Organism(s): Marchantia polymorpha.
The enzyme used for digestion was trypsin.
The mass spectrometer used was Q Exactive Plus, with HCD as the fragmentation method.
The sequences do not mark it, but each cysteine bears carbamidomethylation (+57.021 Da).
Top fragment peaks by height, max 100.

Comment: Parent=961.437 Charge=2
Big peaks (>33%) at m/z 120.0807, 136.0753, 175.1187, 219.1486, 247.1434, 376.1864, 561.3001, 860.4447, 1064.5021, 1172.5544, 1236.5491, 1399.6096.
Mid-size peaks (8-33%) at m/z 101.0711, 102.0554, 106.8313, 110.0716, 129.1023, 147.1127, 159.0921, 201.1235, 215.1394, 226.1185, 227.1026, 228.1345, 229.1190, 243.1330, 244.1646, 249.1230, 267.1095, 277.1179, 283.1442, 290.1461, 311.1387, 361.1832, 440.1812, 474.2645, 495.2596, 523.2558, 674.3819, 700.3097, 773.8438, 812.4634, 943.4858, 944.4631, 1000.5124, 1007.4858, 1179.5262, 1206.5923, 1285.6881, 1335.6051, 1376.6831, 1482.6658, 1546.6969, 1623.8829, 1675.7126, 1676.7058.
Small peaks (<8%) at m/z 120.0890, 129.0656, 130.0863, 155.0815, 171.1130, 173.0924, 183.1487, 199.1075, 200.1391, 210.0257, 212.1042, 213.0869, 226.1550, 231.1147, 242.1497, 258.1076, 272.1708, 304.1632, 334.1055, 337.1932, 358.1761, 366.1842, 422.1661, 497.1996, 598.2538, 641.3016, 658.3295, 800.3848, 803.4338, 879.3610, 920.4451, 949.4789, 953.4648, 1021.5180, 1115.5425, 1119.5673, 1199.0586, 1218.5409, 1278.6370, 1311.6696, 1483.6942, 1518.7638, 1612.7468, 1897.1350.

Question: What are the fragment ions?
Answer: 219.15 (a2), 247.14 (b2), 1236.55 (y12), 376.19 (b3), 120.08 (Imm-F), 175.12 (y1), 1172.55 (y12-CH4SO), 1399.61 (y13), 860.44 (y8), 561.30 (y5), 136.08 (Imm-Y), 1064.50 (y10), 361.18 (y3), 523.26 (b4), 700.31 (y13 2+), 1546.70 (y14), 674.38 (y6), 1179.53 (y11), 215.14 (internal EL-CO), 474.26 (y4), 277.12 (internal EF), 229.12 (internal VE), 290.15 (y2), 249.12 (internal EF-CO), 495.26 (a4), 201.12 (internal LS), 283.14 (internal FY-CO), 102.06 (Imm-E), 1676.71 (y15 13C), 311.14 (internal FY), 1007.49 (y9), 773.84 (y14 2+), 943.49 (y9-CH4SO), 1675.71 (y15), 440.18 (internal EFY), 243.13 (internal EL), 803.43 (y7), 1218.54 (y12-H2O), 497.20 (internal EFYG), 334.11 (internal M[Oxidation]GE), 358.18 (b3-H2O)

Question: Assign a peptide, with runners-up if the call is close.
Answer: FVEFYGDGM[Oxidation]GELSLADR, firm